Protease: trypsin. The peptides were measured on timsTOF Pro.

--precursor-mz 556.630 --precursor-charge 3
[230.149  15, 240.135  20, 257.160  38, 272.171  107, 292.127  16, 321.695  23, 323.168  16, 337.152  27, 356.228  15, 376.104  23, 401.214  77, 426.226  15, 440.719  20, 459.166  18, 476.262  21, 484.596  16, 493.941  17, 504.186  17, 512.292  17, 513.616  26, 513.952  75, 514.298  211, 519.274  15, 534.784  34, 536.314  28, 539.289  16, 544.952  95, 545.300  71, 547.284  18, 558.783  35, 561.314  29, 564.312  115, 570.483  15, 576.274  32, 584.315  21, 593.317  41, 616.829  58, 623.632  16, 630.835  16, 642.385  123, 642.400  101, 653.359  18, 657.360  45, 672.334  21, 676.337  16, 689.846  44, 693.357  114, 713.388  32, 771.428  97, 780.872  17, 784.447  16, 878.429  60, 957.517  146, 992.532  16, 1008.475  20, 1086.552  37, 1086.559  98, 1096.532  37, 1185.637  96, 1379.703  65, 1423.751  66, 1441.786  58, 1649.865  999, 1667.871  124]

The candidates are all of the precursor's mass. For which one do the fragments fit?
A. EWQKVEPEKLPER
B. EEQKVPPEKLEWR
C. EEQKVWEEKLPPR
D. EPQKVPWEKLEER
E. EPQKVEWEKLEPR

It's E: EPQKVEWEKLEPR. Tally of matched b and y ions: 5 for A, 1 for B, 1 for C, 5 for D and 12 for E.

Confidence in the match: firm
Peak identities: y2 272.171, y3 401.214, y4 514.298, y5 642.400, y5 2+ 321.695, y6 771.428, y7 957.517, y8 1086.559, y9 1185.637, y9 2+ 593.317, y10 2+ 657.360, y11 1441.786, y12 3+ 513.616, y8-H2O 2+ 534.784, y9-H2O 2+ 584.315, y11-H2O 1423.751, b3-H2O 337.152, b5-H2O 564.312, b6-H2O 693.357, b7-NH3 2+ 440.719, b8-H2O 1008.475, b11-NH3 1379.703, b11-H2O 2+ 689.846, precursor 1667.871, internal QK 257.160, internal QKV 356.228